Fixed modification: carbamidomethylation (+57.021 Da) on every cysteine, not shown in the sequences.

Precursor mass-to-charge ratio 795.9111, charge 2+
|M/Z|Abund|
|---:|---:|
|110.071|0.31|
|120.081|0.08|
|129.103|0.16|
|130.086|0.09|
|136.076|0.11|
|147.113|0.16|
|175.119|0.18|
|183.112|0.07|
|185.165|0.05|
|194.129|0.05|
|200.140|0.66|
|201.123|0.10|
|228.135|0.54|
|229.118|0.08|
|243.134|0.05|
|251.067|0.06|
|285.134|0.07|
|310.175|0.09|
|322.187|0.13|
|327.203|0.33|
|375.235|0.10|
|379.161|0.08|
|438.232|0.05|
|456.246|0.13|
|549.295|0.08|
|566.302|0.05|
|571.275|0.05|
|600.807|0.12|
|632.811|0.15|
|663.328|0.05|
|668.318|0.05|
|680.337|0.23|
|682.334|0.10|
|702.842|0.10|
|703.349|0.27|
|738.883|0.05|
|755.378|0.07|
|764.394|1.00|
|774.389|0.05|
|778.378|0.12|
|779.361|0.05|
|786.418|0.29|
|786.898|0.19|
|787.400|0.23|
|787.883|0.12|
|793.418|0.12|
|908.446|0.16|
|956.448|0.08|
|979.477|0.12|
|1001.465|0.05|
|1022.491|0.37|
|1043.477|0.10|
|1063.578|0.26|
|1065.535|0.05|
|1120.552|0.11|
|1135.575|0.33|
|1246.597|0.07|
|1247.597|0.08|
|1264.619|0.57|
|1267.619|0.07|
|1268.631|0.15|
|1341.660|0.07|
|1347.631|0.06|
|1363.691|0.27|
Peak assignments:
129.103 → y1-H2O
130.086 → y1-NH3
136.076 → imm. Y
147.113 → y1
200.140 → a2
201.123 → int(VE-CO)
228.135 → b2
229.118 → int(VE)
243.134 → int(EL)
310.175 → y2
327.203 → b3
438.232 → y3
456.246 → b4
632.811 → y10++
680.337 → y5
738.883 → y12++
786.898 → parent-H2O++
787.400 → parent-NH3++
793.418 → y6
908.446 → y7
1022.491 → y8
1135.575 → y9
1246.597 → y10-H2O
1247.597 → y10-NH3
1264.619 → y10
1363.691 → y11
First choice: NLVELNDINQQYK
Conf.: almost certain, 99%
PTMs: none
Elemental formula: C69H111N19O24
Error: +1.7 ppm
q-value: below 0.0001
Precursor neutral mass: 1589.808 Da

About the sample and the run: This one is from Scophthalmus maximus. Recorded for this sample: material: liver lipid droplets; time: 48 hours post-injection; treatment: PBS injection (control). Peptides were generated by digestion with trypsin. The fragmentation method was HCD, and the measurements were made on Q Exactive HF.